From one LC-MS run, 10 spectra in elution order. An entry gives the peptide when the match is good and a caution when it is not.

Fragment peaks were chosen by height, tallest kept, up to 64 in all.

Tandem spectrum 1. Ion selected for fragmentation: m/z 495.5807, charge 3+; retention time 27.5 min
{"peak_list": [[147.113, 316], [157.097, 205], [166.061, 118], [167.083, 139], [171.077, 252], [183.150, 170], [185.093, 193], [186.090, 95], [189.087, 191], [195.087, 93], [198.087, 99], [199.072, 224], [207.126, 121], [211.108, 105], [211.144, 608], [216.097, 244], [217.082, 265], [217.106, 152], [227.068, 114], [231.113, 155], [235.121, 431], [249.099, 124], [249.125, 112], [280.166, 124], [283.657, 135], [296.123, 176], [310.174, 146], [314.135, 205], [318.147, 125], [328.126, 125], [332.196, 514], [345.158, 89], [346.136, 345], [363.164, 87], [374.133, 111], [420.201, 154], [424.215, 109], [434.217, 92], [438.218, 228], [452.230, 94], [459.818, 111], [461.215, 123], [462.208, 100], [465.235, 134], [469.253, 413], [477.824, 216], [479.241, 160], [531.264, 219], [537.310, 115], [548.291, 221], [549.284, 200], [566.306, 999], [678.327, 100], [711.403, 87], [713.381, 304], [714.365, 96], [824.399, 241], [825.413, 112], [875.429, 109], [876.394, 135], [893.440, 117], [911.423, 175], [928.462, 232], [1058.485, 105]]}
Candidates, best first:
1. LPSEFSQ[-17.0265]FPHGQK, fair
Fragment ions:
y1 147.11
a2 183.15
b2 211.14
b3-H2O 280.17
y5++ 283.66
int(PSE-H2O) 296.12
int(PSE) 314.14
y3 332.20
int(PHGQ) 420.20
y4-NH3 452.23
y4 469.25
y5-NH3 549.28
y5 566.31
y6 713.38
y7 824.40
y8-H2O 893.44
y8 911.42
y9 1058.49

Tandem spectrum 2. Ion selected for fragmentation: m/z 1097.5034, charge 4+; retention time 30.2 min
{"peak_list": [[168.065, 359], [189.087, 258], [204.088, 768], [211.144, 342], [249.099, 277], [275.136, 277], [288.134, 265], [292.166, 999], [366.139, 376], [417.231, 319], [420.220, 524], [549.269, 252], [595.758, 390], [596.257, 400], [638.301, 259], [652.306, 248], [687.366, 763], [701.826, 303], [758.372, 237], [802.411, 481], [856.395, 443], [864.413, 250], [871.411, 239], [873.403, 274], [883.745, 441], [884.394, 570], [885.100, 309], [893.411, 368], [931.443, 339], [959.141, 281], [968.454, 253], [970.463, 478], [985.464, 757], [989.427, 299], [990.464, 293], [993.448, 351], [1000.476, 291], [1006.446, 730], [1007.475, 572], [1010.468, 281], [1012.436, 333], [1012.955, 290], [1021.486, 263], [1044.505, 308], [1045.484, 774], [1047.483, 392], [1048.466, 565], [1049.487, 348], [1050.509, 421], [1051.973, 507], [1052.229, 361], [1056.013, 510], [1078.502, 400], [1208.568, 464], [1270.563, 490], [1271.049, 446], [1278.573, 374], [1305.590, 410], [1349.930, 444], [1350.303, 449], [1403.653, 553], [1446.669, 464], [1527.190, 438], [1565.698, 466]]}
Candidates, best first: unassigned

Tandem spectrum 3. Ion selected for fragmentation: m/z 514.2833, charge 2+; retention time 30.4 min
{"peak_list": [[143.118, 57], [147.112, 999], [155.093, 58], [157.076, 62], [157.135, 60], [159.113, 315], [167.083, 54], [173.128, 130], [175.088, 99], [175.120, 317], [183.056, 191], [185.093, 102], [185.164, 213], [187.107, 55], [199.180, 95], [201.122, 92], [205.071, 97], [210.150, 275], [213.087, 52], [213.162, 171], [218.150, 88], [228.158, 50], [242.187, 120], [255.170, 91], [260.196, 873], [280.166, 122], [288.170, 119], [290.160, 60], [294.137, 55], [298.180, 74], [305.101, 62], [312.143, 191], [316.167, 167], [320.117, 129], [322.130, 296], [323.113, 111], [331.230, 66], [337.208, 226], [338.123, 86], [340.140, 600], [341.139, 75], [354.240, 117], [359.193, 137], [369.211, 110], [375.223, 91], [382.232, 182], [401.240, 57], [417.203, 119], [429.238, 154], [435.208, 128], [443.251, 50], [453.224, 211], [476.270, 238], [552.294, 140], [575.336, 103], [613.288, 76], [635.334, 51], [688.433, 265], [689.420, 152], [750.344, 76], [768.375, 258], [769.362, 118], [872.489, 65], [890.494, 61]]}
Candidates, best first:
1. HW[+15.9949]LVTDIK, fair
Fragment ions:
y1 147.11
int(VT-CO) 173.13
int(VT) 201.12
y2-H2O 242.19
y2 260.20
y5++ 288.17
a2 312.14
int(W[+15.9949]L) 316.17
b2-H2O 322.13
b2 340.14
y3 375.22
b3-H2O 435.21
b3 453.22
y4 476.27
b4 552.29
y5 575.34
b5-H2O 635.33
b6-H2O 750.34
b6 768.38
y7-H2O 872.49
y7 890.49

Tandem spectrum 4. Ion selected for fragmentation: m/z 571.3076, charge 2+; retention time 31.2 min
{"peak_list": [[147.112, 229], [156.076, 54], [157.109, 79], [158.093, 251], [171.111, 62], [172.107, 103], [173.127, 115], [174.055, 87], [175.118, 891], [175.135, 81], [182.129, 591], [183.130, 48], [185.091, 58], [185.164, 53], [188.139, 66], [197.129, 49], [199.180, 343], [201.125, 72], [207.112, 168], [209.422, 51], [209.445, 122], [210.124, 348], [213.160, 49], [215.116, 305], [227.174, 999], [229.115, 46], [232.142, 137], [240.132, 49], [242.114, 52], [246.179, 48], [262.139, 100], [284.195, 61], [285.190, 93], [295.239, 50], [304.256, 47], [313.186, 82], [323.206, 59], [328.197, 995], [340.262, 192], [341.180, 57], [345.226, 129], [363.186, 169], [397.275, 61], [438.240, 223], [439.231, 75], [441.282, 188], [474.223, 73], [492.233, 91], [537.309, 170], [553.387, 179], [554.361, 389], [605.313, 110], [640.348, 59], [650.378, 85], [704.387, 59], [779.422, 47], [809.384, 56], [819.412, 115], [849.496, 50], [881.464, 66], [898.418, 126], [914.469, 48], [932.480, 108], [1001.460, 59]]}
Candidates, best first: no reliable match

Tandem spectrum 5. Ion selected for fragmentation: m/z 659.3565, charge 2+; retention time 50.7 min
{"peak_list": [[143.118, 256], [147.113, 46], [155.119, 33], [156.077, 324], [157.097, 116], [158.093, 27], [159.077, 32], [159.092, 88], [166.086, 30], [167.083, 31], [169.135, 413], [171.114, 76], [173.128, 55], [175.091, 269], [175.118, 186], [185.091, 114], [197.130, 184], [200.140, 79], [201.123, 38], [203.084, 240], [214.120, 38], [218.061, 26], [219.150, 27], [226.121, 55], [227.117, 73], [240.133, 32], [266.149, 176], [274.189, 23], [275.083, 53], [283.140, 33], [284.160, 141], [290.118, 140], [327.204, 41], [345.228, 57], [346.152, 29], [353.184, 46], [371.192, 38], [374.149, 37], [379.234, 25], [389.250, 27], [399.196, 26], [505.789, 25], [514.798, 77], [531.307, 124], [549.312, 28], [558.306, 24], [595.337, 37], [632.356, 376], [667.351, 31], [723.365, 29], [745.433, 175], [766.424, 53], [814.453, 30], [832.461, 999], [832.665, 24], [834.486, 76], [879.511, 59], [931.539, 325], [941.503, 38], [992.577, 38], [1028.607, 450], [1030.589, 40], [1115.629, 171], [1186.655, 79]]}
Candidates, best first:
1. MASPVSITWAVR, firm
Monoisotopic mass: 1316.6911 Da
Share of listed intensity explained: 79%
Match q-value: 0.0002
Protein: Kallikrein-11 (KLK11, Q9UBX7)
Fragment ions:
int(AV-CO) 143.12
int(SP-CO) 157.10
y1-NH3 158.09
int(AS) 159.08
W immonium 159.09
int(SP-H2O) 167.08
int(PV-CO) 169.14
int(AV) 171.11
int(SI-CO) 173.13
a2 175.09
y1 175.12
int(SP) 185.09
int(PV) 197.13
int(SI) 201.12
b2 203.08
int(SPV-H2O) 266.15
y2 274.19
int(SPV) 284.16
b3 290.12
y3 345.23
int(SPVS) 371.19
y9-H2O++ 505.79
y9++ 514.80
y4 531.31
y10-H2O++ 549.31
y10++ 558.31
y5 632.36
y6 745.43
y7-H2O 814.45
y7 832.46
y8 931.54
y9 1028.61
y10 1115.63
y11 1186.66

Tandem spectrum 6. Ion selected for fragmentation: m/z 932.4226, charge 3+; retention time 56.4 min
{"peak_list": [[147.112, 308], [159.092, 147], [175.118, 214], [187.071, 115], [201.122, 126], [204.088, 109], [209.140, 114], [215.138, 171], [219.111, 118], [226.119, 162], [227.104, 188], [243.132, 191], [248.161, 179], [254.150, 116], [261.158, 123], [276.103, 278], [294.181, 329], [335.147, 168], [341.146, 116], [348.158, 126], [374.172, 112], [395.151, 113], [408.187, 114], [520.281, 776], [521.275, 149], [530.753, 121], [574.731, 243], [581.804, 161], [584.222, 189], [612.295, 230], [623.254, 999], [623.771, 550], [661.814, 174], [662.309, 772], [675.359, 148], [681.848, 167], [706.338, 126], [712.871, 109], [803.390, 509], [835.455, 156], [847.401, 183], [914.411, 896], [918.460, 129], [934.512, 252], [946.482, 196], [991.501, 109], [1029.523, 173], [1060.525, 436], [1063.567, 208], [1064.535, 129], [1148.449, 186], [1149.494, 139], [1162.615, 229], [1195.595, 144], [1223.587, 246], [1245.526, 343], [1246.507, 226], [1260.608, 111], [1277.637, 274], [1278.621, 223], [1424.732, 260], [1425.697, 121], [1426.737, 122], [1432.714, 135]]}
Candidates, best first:
1. AGQGSLYSLEATLEEPPC[+57.0215]NDPMVC[+57.0215]R via the M+1 peak, tentative
Fragment ions:
y1 175.12
y2 335.15
y9++ 574.73
y10++ 623.25
y5 662.31
y9 1148.45
y10 1245.53

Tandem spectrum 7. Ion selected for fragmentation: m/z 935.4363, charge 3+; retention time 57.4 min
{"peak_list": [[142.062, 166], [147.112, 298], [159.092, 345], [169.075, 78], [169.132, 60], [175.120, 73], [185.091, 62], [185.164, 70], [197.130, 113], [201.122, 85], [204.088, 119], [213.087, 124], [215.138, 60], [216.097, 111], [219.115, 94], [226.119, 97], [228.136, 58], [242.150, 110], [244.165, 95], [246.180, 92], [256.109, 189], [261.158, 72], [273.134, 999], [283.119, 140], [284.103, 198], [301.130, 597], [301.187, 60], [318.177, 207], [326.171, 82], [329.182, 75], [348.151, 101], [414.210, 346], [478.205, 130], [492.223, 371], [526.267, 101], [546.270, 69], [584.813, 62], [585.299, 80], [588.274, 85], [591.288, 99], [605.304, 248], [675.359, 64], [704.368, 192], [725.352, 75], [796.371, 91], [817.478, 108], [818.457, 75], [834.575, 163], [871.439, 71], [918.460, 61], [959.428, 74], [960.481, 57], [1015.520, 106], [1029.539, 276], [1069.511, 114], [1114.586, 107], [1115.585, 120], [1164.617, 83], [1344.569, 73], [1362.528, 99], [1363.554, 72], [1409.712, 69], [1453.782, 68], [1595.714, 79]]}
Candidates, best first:
1. NWISQLQMHAYC[+57.0215]ENPDIVLC[+71.0371]GNK, tentative
Fragment ions:
y1 147.11
W immonium 159.09
int(PD-CO) 185.09
int(IS) 201.12
int(PD) 213.09
int(SQ) 216.10
int(QL) 242.15
y2 261.16
a2 273.13
b2-H2O 283.12
b2-NH3 284.10
b2 301.13
y3 318.18
int(PDI) 326.17
int(ISQ) 329.18
b3 414.21
y4 492.22
y5-NH3 588.27
y5 605.30
y6 704.37
b6-NH3 725.35
y16-NH3++ 959.43
y9 1029.54
y13 1595.71

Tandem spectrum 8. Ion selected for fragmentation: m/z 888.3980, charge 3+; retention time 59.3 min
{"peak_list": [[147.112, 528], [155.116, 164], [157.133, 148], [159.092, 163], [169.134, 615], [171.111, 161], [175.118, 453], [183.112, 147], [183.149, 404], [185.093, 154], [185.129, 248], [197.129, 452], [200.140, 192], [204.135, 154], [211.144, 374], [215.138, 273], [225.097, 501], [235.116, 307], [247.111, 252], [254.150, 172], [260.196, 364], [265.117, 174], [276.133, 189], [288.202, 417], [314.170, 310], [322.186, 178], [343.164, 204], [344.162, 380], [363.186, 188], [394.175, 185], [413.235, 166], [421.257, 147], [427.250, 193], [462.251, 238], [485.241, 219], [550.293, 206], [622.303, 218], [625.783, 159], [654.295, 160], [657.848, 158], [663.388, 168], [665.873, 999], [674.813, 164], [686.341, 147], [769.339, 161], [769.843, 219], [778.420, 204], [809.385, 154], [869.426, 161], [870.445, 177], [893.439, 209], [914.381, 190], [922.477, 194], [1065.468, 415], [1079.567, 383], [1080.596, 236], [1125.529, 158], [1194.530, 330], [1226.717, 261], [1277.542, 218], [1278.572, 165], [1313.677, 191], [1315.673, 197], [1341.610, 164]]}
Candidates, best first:
1. YTFC[+57.0215]PTGSPIPVM[+15.9949]EGDDDIEVFR via the M+2 peak, firm
Monoisotopic mass: 2660.1775 Da
Share of listed intensity explained: 25%
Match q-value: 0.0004
Protein: Bis(monoacylglycero)phosphate synthase CLN5 (CLN5, O75503)
Fragment ions:
y1 175.12
b2-H2O 247.11
b2 265.12
y2 322.19
int(PTGS) 343.16
int(PVM[+15.9949]) 344.16
b3-H2O 394.18
y3 421.26
y4 550.29
y5 663.39
y13++ 769.34
y13++ M+1 769.84
y6 778.42
y7 893.44
b8 914.38
y9 1065.47
y10 1194.53

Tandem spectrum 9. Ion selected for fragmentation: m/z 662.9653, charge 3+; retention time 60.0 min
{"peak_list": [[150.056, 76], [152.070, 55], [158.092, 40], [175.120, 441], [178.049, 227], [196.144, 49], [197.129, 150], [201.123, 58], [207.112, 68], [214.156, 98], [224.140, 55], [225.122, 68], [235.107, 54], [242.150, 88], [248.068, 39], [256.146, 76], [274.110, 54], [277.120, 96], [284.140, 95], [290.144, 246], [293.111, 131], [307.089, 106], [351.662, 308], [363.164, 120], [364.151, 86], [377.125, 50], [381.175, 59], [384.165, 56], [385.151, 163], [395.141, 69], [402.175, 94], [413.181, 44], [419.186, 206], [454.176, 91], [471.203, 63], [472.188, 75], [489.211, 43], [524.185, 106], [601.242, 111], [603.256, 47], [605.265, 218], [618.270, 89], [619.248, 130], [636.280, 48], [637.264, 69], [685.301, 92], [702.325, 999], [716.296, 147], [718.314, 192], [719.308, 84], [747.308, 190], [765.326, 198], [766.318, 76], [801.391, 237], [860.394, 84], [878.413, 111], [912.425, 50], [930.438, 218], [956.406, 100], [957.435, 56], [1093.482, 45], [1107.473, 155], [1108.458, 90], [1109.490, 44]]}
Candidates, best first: not identified

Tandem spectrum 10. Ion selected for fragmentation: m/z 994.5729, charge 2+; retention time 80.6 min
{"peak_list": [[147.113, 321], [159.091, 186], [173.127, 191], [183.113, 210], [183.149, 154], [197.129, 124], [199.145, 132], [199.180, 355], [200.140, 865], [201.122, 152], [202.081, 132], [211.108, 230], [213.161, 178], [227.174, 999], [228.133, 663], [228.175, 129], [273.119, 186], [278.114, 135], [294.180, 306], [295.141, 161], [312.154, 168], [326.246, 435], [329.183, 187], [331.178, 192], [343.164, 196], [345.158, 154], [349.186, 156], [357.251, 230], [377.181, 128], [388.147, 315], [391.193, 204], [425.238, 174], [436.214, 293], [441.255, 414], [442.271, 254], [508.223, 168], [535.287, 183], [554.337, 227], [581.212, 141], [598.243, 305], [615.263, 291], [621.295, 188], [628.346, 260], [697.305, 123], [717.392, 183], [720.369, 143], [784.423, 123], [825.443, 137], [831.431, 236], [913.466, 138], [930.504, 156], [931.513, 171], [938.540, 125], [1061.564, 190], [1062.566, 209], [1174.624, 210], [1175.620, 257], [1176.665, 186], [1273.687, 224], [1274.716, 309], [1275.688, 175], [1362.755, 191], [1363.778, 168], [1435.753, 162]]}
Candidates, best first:
1. ILVVSNPVDILTYIVW[+15.9949]K, speculative
Fragment ions:
y1 147.11
W immonium 159.09
a2 199.18
b2 227.17
b3 326.25
y2-H2O 331.18
y2 349.19
y6 825.44
y7 938.54
y11 1362.76

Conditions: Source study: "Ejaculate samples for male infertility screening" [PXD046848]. The sample under study is from Homo sapiens. The study compares the proteome of whole ejaculate with the proteomes of seminal plasma and spermatozoa separated from the same ejaculate. The aim is to judge whether ejaculate can serve as a simple specimen for protein markers of male fertility. Semen came from three healthy normozoospermic fertile donors; each fraction was measured by label-free shotgun proteomics with technical replicate injections. Sample details: material: seminal plasma; clinical group: healthy normozoospermic fertile. Proteolytic enzyme: trypsin. The experiment used Q Exactive HF as its mass spectrometer.